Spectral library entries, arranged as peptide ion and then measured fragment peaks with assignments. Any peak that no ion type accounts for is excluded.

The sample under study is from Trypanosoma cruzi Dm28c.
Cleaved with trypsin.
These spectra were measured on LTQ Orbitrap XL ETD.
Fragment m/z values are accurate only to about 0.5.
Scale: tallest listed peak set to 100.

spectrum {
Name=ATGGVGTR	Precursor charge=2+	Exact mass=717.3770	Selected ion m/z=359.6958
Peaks
145.05	11% <a2>
173.06	25% <b2>
175.09	15% <y1>
213.10	8% <b3-NH3>
270.10	7% <b4-NH3>
287.17	8% <b4>
324.20	28% <y7++>
333.21	75% <y3>
368.18	13% <b5-H2O>
386.22	19% <b5>
432.36	11% <y4>
489.31	15% <y5>
546.33	100% <y6>
547.32	7% <y6 isotope>
}
How sure: 0.99

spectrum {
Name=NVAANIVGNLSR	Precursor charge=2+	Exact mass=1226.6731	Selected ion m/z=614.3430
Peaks
453.24	17% <b5-NH3>
489.28	16% <y4>
546.30	61% <y5>
547.36	30% <y5 isotope>
566.29	40% <b6-NH3>
645.34	100% <y6>
646.34	28% <y6 isotope>
665.42	20% <b7-NH3>
682.42	29% <b7>
739.39	19% <b8>
758.40	22% <y7>
872.51	35% <y8>
873.46	18% <y8 isotope>
943.46	23% <y9>
1014.51	54% <y10>
1015.58	25% <y10 isotope>
}
How sure: 0.99

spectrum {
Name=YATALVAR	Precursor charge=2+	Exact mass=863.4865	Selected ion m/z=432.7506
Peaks
207.01	27% <a2>
235.04	29% <b2>
246.11	14% <y2>
336.20	17% <b3>
345.15	54% <y3>
389.16	24% <b4-H2O>
458.27	53% <y4>
502.22	13% <b5-H2O>
520.19	11% <b5>
529.28	38% <y5>
612.39	7% <y6-H2O>
630.35	100% <y6>
683.35	8% <y7-H2O>
701.46	8% <y7>
}
How sure: 0.99

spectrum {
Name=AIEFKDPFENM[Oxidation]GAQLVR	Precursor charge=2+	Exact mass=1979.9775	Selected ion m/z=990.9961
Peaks
643.36	8% <y6>
686.40	15% <b6-H2O>
704.28	52% <b6>
705.32	18% <b6 isotope>
760.69	9% <y13++>
790.41	9% <y7>
834.46	30% <y14++>
889.86	11% <y15-H2O++>
898.97	8% <y15++>
904.52	22% <y8>
1077.51	11% <b9>
1260.65	9% <y11-NH3>
1277.56	100% <y11>
1278.54	81% <y11 isotope>
1392.58	59% <y12>
1393.60	31% <y12 isotope>
1520.70	9% <y13>
}
How sure: 0.99

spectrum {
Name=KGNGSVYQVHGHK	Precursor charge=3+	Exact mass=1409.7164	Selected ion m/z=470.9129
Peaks
535.86	19% <b10++>
543.29	38% <b6>
577.33	25% <y5>
632.95	100% <b12++>
641.98	99% <y12++>
}
How sure: 0.98